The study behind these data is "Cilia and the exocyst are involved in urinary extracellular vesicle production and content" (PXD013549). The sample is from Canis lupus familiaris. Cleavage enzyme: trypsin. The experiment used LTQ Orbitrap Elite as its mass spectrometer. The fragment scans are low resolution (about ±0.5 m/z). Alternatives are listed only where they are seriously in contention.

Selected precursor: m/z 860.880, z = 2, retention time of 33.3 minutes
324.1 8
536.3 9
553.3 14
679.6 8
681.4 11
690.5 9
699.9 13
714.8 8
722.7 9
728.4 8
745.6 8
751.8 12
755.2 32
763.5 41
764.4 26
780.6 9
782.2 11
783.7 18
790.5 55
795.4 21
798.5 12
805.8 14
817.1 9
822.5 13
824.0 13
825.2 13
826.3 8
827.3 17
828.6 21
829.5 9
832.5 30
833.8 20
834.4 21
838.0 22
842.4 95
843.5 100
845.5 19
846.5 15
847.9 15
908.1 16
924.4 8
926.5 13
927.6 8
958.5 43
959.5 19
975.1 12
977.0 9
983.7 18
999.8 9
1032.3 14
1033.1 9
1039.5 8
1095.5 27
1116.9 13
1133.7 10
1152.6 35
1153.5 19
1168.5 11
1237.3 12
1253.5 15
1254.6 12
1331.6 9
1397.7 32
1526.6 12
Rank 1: GHEGSTGHYNQYSQR (almost certain, 99%)
Monoisotopic mass: 1719.7350 Da; Intensity explained: 35%; Peptide ends: one end was not made by the enzyme; Residues whose order the peaks leave open: G4-S5, S13-R15
Ion assignments: y4 553.3, y5 681.4, y6 795.4, y7 958.5, y8 1095.5, y9 1152.6, y10 1253.5, y12 1397.7, y13 1526.6, y14^2 832.5, b3 324.1, b9 926.5, b11 1168.5, b12 1331.6, y4-NH3 536.3, y13-H2O^2 755.2, b8 or y13^2 763.5, b9 isotope 927.6, y7 isotope 959.5, y9 isotope 1153.5, y10 isotope 1254.6